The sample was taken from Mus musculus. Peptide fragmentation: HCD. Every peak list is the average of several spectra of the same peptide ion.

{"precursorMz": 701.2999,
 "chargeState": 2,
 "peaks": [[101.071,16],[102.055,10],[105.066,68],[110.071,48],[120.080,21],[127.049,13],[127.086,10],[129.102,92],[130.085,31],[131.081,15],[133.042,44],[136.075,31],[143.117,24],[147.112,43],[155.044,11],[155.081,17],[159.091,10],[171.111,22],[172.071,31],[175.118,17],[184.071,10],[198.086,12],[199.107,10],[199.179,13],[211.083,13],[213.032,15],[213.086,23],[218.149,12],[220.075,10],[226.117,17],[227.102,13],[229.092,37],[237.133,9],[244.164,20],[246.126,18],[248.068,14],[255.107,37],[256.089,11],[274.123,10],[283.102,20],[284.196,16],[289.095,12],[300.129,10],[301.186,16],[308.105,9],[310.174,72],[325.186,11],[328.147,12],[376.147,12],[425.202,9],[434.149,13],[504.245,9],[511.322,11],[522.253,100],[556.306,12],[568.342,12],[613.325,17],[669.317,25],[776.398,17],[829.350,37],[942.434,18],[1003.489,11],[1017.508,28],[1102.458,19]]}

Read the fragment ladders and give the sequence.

Precursor m/z 701.2999, charge 2+, neutral mass 1400.585 Da.

Series: y; read from: C-terminus; start: water plus a proton (19.018):
y1 147.112: +128.094 = K
y2 310.174: +163.062 = Y
y3 425.202: +115.028 = D
y4 522.253: +97.051 = P
y5 669.317: +147.064 = F
y? 829.350: +160.033 = a gap consistent with C + G
y? 942.434: +113.084 = L/I
y? 1102.458: +160.024 = a gap consistent with C + G
Remaining mass between the last y ion and MH+: 299.13 = a gap of unknown composition

b-ion ladder, read starting at the N-terminus, from a single proton (1.007):
b2 172.071: +171.064 = a gap consistent with G + N
b3 229.092: +57.021 = G
b4 300.129: +71.037 = A

Putting the steps together: [171.064]GA[160.024]L[160.033]FPDYK. This is not a full sequence. L is written for L/I.

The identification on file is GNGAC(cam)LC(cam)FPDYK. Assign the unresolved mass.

171.064: GN, 171.064 by calculation
160.024: C(cam), 160.031 by calculation
160.033: C(cam), 160.031 by calculation
Total: 1400.585 Da calculated, 1400.585 Da from the precursor.

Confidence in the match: 0.99
Fragment ions:
- y1, 147.112
- y2, 310.174
- y3, 425.202
- y4, 522.253
- y5, 669.317
- y6, 829.350
- y7, 942.434
- y8, 1102.458
- b2, 172.071
- b3, 229.092
- b4, 300.129
- y1-H2O, 129.102
- y1-NH3, 130.085
- y4-H2O, 504.245
- b2-NH3, 155.044
- b3-H2O, 211.083
- b4-NH3, 283.102
- GAC(cam) internal, 289.095
- PDY internal, 376.147
- C(cam)LC(cam) internal, 434.149
- imm. F, 120.080
- imm. C(cam), 133.042
- imm. Y, 136.075